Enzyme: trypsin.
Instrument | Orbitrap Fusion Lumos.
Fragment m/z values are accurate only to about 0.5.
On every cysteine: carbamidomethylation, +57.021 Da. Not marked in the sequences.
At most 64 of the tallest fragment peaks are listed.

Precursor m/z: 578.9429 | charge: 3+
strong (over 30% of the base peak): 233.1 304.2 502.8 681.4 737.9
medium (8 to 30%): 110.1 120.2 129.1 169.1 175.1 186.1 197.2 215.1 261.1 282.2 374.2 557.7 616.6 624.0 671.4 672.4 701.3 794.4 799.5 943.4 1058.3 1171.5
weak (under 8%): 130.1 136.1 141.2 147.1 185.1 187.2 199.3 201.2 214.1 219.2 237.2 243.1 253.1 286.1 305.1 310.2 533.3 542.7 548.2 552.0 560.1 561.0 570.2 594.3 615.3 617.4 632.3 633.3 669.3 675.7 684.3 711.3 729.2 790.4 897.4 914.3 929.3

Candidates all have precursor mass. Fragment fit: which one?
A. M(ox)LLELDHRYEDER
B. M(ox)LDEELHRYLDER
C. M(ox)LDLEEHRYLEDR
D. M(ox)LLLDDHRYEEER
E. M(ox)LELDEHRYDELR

Answer A: M(ox)LLELDHRYEDER. The b and y ion matches total 13 for A, 5 for B, 5 for C, 7 for D and 6 for E.

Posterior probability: 0.99
Fragment annotation: 175.1 y1 | 304.2 y2 | 548.2 y4 | 711.3 y5 | 502.8 y7++ | 616.6 y9++ | 681.4 y10++ | 737.9 y11++ | 794.4 y12++ | 261.1 b2 | 374.2 b3 | 594.3 b9++ | 286.1 y2-H2O | 672.4 y10-H2O++ | 243.1 b2-H2O | 233.1 a2 | 110.1 imm. H | 136.1 imm. Y